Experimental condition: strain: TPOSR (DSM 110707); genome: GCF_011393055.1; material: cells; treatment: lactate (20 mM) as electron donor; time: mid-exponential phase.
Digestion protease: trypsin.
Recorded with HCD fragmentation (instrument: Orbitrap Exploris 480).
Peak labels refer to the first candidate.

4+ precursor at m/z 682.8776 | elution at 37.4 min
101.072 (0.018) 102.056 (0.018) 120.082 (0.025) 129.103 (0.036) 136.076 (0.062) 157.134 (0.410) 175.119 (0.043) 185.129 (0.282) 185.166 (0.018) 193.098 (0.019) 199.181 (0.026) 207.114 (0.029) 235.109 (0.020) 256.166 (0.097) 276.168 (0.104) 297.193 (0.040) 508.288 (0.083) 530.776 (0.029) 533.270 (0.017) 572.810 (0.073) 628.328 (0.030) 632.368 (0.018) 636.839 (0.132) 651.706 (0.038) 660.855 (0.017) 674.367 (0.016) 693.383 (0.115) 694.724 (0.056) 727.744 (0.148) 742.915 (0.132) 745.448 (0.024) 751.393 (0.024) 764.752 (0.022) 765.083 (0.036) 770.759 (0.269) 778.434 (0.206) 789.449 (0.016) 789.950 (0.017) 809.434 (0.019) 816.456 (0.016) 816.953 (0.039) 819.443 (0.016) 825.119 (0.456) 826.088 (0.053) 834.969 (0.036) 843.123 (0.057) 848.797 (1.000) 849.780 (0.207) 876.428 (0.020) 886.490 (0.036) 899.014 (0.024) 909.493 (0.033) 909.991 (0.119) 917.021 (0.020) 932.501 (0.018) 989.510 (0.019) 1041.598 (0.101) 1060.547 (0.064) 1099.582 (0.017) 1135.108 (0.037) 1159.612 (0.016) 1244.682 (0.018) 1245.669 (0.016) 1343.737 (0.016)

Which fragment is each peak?
848.797	y22+++
825.119	y21+++
157.134	a2+
185.129	b2+
770.759	y20+++
778.434	y14++
727.744	y19+++
742.915	y13++
636.839	y11++
693.383	y12++
276.168	y2+
256.166	b3+
508.288	y9++
572.810	y10++
1060.547	b9+
136.076	Y immonium
694.724	y18+++
175.119	y1+
651.706	y17+++
886.490	y23+++
834.969	y15++
628.328	y11-NH3++
530.776	b9++
207.114	int(AY-CO)
899.014	y16++
235.109	int(AY)
101.072	Q immonium
102.056	E immonium
533.270	y4+
1343.737	b12+

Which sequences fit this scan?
{"ALAYEVERQIAVLQEGGRIVQETR": "99%"}

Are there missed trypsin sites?
Number missed: 2, directly after R8 and R18.

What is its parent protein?
Aspartyl/glutamyl-tRNA(Asn/Gln) amidotransferase subunit B (gatB, A0A1M6ITQ7, Desulfofundulus thermosubterraneus), residues 229 to 252.

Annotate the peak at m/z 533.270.
m/z 533.270 = y4+; the last 4 residues (QETR), charge 1+.